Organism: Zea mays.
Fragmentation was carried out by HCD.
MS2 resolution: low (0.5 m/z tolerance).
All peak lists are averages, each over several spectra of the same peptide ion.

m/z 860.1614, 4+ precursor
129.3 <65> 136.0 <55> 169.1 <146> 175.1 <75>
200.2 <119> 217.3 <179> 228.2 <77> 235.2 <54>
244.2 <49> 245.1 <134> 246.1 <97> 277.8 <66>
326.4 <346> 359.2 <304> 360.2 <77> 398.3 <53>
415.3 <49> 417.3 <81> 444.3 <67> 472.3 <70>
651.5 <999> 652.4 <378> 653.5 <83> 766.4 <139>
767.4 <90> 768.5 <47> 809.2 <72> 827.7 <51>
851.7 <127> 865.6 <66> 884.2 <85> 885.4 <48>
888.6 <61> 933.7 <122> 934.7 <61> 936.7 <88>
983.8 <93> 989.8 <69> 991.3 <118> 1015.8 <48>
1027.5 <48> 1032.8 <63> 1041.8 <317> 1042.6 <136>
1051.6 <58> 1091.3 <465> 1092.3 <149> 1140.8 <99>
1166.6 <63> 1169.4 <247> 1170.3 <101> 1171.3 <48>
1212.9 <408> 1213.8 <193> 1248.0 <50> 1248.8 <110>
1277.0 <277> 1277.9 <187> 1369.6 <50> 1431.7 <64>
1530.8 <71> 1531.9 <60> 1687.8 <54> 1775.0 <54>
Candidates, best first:
#1 IMNLGGDGQGASGVVTDVLRDTDDDAVDPHLER [99%]
Modifications: none
Formula: C141H229N43O55S
Theoretical neutral mass: 3436.6165 Da
Bond coverage: 22 of 32
Protein: FACT complex subunit SSRP1 (SSRP1, Q9LEF5)
Location: 439-471
Taxon: Zea mays
Stretches of unproven order: I1-M2, G5-D7, G8-Q9, V18-D23, L31-E32
Ions assigned: y5 at 651.5; y19(2+) at 1091.3; y22(2+) at 1212.9; y5 M+1 at 652.4; y5(2+) at 326.4; y18(2+) at 1041.8; b3 at 359.2; y24(2+) at 1277.0; y21(2+) at 1169.4; a2 at 217.3; y6 at 766.4; b2 at 245.1; y24(3+) at 851.7; y16(2+) at 933.7; y17(2+) at 991.3; y20(2+) at 1140.8; y29-H2O(3+) at 983.8; y6 M+1 at 767.4; y8 at 936.7; b19-H2O(2+) or y15(2+) at 884.2; y3 at 417.3; b3 M+1 at 360.2; y1 at 175.1; b4 at 472.3; y29(3+) at 989.8; y7 at 865.6; y4(2+) at 277.8; y10 at 1166.6; y9 at 1051.6; y23(2+) at 1248.0; y26(2+) at 1369.6; y30(3+) at 1027.5